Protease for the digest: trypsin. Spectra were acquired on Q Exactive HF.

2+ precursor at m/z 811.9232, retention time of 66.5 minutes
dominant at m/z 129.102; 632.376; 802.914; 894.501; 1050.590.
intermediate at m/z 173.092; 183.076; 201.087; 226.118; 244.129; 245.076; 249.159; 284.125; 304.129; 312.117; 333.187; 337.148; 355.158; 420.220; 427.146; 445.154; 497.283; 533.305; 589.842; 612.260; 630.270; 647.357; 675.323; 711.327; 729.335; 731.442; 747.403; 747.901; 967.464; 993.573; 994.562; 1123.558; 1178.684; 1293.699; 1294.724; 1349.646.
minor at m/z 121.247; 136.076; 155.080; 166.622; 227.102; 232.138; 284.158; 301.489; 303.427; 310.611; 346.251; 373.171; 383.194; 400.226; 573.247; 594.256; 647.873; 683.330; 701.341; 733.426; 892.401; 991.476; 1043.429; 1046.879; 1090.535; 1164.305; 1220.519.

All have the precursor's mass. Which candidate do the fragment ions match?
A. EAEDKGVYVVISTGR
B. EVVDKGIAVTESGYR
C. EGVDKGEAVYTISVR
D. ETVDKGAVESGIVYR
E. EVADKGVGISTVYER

Candidate A. Matches (b and y ions) = 23 for A, 1 for B, 3 for C, 4 for D and 1 for E.

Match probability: 0.99
Peak identities: 136.076: Imm-Y, 173.092: a2, 183.076: b2-H2O, 201.087: b2, 232.138: y2, 244.129: internal DK, 245.076: internal ED, 312.117: b3-H2O, 333.187: y3, 355.158: internal EDK-H2O, 373.171: internal EDK, 420.220: y4, 427.146: b4-H2O, 445.154: b4, 497.283: y9++, 533.305: y5, 573.247: b5, 589.842: y11++, 612.260: b6-H2O, 630.270: b6, 632.376: y6, 647.357: y12++, 701.341: a7, 711.327: b7-H2O, 729.335: b7, 731.442: y7, 747.403: y14++, 747.901: y14++ M+1, 802.914: parent-H2O++, 892.401: b8, 894.501: y8, 991.476: b9, 993.573: y9, 1050.590: y10, 1090.535: b10, 1178.684: y11, 1293.699: y12